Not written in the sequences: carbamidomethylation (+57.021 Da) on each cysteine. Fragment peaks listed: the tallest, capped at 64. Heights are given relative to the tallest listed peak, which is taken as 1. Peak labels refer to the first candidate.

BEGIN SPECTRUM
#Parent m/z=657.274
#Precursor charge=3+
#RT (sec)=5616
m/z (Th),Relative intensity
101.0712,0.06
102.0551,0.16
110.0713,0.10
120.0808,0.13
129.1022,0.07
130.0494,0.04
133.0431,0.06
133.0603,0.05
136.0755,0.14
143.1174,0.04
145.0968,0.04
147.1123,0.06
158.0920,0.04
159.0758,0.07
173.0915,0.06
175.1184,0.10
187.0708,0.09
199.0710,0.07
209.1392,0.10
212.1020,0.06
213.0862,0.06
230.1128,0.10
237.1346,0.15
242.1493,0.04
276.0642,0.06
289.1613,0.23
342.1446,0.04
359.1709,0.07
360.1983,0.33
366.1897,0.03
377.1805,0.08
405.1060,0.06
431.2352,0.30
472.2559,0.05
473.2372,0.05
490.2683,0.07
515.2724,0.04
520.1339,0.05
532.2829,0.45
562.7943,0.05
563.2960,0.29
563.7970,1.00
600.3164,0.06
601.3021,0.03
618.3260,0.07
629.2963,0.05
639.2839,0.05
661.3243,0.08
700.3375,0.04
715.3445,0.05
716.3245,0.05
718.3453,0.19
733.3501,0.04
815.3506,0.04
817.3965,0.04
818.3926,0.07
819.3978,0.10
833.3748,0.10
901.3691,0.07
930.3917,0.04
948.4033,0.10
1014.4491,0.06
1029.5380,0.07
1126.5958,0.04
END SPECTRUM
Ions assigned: 175.1184 (y1) | 289.1613 (y3) | 360.1983 (y4) | 431.2352 (y5) | 532.2829 (y6) | 661.3243 (y7) | 718.3453 (y8) | 833.3748 (y9) | 948.4033 (y10) | 230.1128 (b2) | 377.1805 (b3) | 490.2683 (b4) | 618.3260 (b5) | 733.3501 (b6) | 158.0920 (y1-NH3) | 700.3375 (y8-H2O) | 930.3917 (y10-H2O) | 212.1020 (b2-H2O) | 213.0862 (b2-NH3) | 359.1709 (b3-H2O) | 472.2559 (b4-H2O) | 473.2372 (b4-NH3) | 600.3164 (b5-H2O) | 601.3021 (b5-NH3) | 715.3445 (b6-H2O) | 716.3245 (b6-NH3) | 101.0712 (a1) | 145.0968 (int TA-CO) | 159.0758 (int GE-CO) | 173.0915 (int TA) | 187.0708 (int GE) | 242.1493 (int LQ) | 276.0642 (int DC) | 405.1060 (int DCE) | 520.1339 (int DCED) | 102.0551 (immonium E) | 120.0808 (immonium F) | 133.0431 (immonium C(cam))
Likeliest peptide: QTFLQDCEDDGETAAGGR
Probability correct: 90%
Modifications: only the fixed ones
Theoretical neutral mass: 1968.8119 Da
Cleavages seen: 14 of 17
From protein: Protein IMPACT (IMPACT, Q9P2X3)
Position in protein: 230-247
Protein's organism: Homo sapiens
Observed mass: 1968.800 Da
Order taken from the database: Q1-T2, C7-E8

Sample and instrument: In terms of species, the sample is from Homo sapiens. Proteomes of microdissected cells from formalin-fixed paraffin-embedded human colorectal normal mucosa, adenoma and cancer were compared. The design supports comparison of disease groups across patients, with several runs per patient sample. Sample details: material: colorectal tissue, microdissected cells (FFPE); clinical group: adenoma. Digestion of the proteins employed trypsin. Dissociation method: HCD.